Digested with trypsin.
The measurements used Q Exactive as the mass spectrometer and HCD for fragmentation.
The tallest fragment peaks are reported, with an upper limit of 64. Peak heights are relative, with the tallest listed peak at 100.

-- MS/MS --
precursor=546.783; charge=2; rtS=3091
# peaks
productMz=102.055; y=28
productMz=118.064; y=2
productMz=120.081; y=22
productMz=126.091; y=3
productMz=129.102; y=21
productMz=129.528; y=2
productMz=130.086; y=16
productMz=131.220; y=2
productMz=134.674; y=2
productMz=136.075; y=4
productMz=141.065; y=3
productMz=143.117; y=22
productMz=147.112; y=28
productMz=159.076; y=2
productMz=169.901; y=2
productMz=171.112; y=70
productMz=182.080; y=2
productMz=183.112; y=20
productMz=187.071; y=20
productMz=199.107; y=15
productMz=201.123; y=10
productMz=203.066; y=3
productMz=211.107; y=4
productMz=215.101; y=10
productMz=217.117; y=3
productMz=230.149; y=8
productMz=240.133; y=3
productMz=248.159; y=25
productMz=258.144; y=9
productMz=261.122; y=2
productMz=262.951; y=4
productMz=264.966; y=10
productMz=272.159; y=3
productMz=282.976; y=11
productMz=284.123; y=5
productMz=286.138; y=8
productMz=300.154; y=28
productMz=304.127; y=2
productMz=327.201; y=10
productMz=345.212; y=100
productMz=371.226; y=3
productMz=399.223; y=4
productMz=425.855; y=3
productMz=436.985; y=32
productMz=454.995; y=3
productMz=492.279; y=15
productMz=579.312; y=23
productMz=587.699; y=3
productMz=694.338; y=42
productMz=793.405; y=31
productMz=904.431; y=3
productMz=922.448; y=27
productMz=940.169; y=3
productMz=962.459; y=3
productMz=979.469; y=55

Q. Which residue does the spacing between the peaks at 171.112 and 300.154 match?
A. The two peaks differ by 129.042; this matches glutamate (E), residue mass 129.043.

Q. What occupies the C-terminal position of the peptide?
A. Lysine, symbol K.

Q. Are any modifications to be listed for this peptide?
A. No reportable modification.

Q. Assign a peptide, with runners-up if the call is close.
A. LGEVDSFPTK (99%)

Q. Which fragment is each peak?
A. 147.11 = y1+ | 248.16 = y2+ | 345.21 = y3+ | 492.28 = y4+ | 579.31 = y5+ | 694.34 = y6+ | 793.41 = y7+ | 922.45 = y8+ | 979.47 = y9+ | 171.11 = b2+ | 300.15 = b3+ | 399.22 = b4+ | 129.10 = y1-H2O+ | 130.09 = y1-NH3+ | 230.15 = y2-H2O+ | 327.20 = y3-H2O+ | 904.43 = y8-H2O+ | 143.12 = a2+ | 272.16 = a3+ | 371.23 = a4+ | 159.08 = int GE-CO | 187.07 = int GE | 199.11 = int PT | 203.07 = int DS | 215.10 = int VD | 286.14 = int GEV | 102.06 = immonium E | 120.08 = immonium F

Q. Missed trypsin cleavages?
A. No missed cleavages.

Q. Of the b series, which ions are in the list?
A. b2, b3 and b4.